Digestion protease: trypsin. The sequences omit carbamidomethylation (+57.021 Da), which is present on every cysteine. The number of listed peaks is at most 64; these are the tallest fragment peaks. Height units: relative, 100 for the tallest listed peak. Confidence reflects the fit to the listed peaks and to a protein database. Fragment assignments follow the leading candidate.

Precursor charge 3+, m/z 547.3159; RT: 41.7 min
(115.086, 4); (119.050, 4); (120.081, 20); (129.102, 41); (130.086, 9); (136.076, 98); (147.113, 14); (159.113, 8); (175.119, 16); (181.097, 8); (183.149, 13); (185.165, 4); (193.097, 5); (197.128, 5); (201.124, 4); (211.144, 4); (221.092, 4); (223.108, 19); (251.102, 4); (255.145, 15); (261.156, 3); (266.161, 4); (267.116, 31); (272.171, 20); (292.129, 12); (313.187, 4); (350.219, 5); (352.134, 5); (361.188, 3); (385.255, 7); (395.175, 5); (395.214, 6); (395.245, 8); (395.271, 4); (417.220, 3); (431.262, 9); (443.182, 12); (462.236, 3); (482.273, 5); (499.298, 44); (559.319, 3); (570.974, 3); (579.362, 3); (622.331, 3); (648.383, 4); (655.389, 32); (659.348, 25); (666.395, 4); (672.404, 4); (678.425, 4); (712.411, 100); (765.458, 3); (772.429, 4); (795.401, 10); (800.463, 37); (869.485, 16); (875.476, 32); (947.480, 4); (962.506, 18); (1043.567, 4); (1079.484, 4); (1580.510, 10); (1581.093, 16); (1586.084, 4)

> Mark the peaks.
175.119 is y1 +R, 272.171 is y2 +P, 385.255 is y3 +I, 499.298 is y4 +N, 655.389 is y6 +GV, 712.411 is y7 +G, 875.476 is y8 +Y, 962.506 is y9 +S, 266.161 is b2 +KH, 579.362 is b5 +TVL, 678.425 is b6 +V, 765.458 is b7 +S, 255.145 is y2-NH3, 482.273 is y4-NH3, 1043.567 is y10-H2O, 183.149 is internal-IP-CO, 193.097 is internal-YG-CO, 201.124 is internal-TV, 211.144 is internal-IP, 221.092 is internal-YG, 223.108 is internal-SY-CO, 251.102 is internal-SY, 136.076 is immonium Y

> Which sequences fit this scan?
* KHTVLVSYGGVNIPR 99%

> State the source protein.
Filamin (A0A5K4E8T7), residues 900 to 914; it is shared, with other genes numbering 4.